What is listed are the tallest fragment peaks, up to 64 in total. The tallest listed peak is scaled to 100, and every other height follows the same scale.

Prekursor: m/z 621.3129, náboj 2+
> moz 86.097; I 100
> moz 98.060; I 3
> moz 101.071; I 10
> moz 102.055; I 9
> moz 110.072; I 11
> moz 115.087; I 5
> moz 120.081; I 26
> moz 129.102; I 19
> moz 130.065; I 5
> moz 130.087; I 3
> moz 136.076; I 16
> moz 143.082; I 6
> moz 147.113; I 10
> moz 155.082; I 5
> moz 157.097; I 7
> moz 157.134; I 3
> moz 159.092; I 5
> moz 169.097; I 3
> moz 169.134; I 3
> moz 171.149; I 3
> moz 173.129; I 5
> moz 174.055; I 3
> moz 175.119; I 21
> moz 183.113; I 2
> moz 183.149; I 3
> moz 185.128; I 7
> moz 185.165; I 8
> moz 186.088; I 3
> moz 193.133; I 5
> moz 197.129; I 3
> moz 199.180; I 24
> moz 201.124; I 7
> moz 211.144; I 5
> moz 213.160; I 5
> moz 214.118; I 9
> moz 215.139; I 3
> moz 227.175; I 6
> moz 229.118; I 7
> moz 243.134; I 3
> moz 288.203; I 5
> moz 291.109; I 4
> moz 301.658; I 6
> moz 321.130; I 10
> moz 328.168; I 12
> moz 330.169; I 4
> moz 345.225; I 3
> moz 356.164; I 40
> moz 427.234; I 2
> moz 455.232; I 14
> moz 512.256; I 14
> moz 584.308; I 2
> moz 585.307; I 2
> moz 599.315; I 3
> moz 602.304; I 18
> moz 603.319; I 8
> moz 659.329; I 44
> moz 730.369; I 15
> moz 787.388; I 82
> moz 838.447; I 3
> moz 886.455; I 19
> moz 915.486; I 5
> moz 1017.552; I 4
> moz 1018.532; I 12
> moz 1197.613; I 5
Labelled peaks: imm. L/I (86.097) | internal VG-CO (129.102) | internal GP (155.082) | internal VG (157.097) | y_1 (175.119) | internal LV-CO (185.165) | internal GAG (186.088) | internal LV (213.160) | y_2 (288.203) | a_3 (328.168) | y_6(2+) (330.169) | y_3 (345.225) | b_3 (356.164) | b_4 (455.232) | b_5 (512.256) | y_5 (602.304) | y_6 (659.329) | y_7 (730.369) | y_8 (787.388) | y_9 (886.455)
Candidates:
#1 C[Pyro-carbamidomethyl]LVVGAGPC[Carbamidomethyl]GLR	0.70
Precursor neutral mass: 1240.611 Da

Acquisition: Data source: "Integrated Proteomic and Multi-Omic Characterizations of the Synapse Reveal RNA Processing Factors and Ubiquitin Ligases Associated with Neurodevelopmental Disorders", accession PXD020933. Species in the dataset: Homo sapiens and Mus musculus. The sample: strain: hiPSC-derived induced neurons; material: induced neurons; time: 3 weeks; extract: postsynaptic density fraction. Proteins were subjected to digestion with trypsin. Tandem mass spectra were obtained on Q Exactive by means of HCD fragmentation.